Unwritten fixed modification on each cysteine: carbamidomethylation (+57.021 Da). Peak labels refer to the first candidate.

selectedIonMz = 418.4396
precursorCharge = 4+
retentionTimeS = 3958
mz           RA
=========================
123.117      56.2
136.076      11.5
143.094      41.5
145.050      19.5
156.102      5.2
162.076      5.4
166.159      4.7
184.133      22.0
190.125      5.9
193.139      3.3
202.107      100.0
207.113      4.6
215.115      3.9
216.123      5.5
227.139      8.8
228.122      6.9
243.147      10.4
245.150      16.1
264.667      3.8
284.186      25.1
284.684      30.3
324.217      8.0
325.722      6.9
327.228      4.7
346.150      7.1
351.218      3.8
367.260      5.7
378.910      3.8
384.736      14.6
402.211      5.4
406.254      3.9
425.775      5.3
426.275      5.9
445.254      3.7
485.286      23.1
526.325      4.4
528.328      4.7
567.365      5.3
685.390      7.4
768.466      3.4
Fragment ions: none
Peptide candidates: unassigned

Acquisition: The sample is from Mus musculus. Sample details: strain: C57BL/6; material: jejunum enterocytes. Proteolysis: trypsin. Acquired with HCD fragmentation.